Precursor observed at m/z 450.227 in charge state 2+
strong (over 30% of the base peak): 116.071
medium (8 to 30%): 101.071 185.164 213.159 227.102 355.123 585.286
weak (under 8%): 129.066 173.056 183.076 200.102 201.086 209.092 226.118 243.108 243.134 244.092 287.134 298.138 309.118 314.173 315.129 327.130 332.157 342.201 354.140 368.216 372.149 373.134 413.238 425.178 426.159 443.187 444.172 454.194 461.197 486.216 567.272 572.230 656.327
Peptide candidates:
1. VLEAGDAQP (prob. 99%)
Explained intensity: 83%; Cleavages seen: 6 of 8; Residues the ladder does not order: V1-L2, G5-D6
Peak annotations: 116.071 (y1) | 213.159 (b2) | 342.201 (b3) | 413.238 (b4) | 585.286 (b6) | 656.327 (b7) | 226.118 (y2-H2O) | 227.102 (y2-NH3) | 298.138 (y3-NH3) | 567.272 (b6-H2O) | 185.164 (a2) | 129.066 (int(AG)) | 173.056 (int(GD)) | 183.076 (int(EA-H2O)) | 200.102 (int(AQ)) | 201.086 (int(EA)) | 243.134 (int(LE)) | 244.092 (int(AGD)) | 314.173 (int(LEA)) | 315.129 (int(DAQ)) | 372.149 (int(GDAQ)) | 373.134 (int(EAGD)) | 101.071 (Q immonium)

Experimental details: The biological source of the sample is Homo sapiens. The study asks how loss of the linker histone H1.4 affects chromatin and gene regulation in human osteosarcoma cells. Acid-soluble proteins (including H1 variants) were profiled by LC-MS from parental UL3 cells (9 biological replicates) and two H1.4-ablated clones, A and B (6 biological replicates each), each run in technical quadruplicate. Sample details: material: cells; extract: acid-soluble proteins (perchloric acid); strain: UL3 (osteosarcoma); genotype: wild type (parental). The proteins underwent trypsin digestion. Acquisition details: instrument Q Exactive, fragmentation HCD.